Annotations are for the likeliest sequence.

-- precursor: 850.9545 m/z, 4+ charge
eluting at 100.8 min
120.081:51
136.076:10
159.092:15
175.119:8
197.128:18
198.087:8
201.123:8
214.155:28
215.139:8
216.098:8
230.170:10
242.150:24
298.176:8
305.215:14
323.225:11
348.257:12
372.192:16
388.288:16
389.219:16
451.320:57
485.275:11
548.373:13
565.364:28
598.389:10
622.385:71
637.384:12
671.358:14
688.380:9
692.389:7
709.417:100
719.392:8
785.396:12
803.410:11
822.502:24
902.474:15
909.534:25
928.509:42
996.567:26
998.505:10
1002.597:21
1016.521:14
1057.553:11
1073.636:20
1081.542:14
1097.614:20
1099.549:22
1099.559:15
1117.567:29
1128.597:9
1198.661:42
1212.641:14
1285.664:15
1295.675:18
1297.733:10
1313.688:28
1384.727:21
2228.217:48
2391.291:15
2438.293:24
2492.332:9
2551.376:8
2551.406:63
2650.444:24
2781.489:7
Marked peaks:
| m/z | ion |
|---|---|
| 451.320 | y1 |
| 565.364 | y2 |
| 622.385 | y3 |
| 709.417 | y4 |
| 822.502 | y5 |
| 909.534 | y6 |
| 996.567 | y7 |
| 1097.614 | y8 |
| 1198.661 | y9 |
| 1297.733 | y10 |
| 242.150 | b2 |
| 389.219 | b3 |
| 688.380 | b5 |
| 803.410 | b6 |
| 902.474 | b7 |
| 1016.521 | b8 |
| 1117.567 | b9 |
| 692.389 | y4-17 |
| 372.192 | b3-17 |
| 485.275 | b4-17 |
| 671.358 | b5-17 |
| 785.396 | b6-18 |
| 998.505 | b8-18 |
| 1099.559 | b9-18 |
| 1212.641 | b10-18 |
| 1313.688 | b11-18 |
| 1384.727 | b12-18 |
| 214.155 | a2 |
| 197.128 | int TL-18 |
| 198.087 | int NT-18 |
| 201.123 | int TV |
| 215.139 | int TL |
| 216.098 | int NT |
| 120.081 | F immonium |
| 159.092 | W immonium |
| 305.215 | cleaved tag |
Best match: QIFLWDVNTLTALTASNNTVTTSSLSGNK(+304.21)
Certainty: 0.99
PTMs: a TMTpro tag on K29 | Formula: C143[13C]7H243N37[15N]2O50 | Calculated monoisotopic mass: 3399.7847 Da | Error: +1.2 ppm | Cleavages seen: 17 of 28 | Taxon: Rattus norvegicus

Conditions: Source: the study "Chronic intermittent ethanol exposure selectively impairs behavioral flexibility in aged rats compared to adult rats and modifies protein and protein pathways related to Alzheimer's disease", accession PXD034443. The specimen is from Rattus norvegicus. Sample details: material: hippocampus; time: young adult (8 weeks old at start); tmt mix: ethanol gavage and water gavage rats; fraction: 14. Enzyme used for proteolysis: trypsin. Recorded on Q Exactive HF.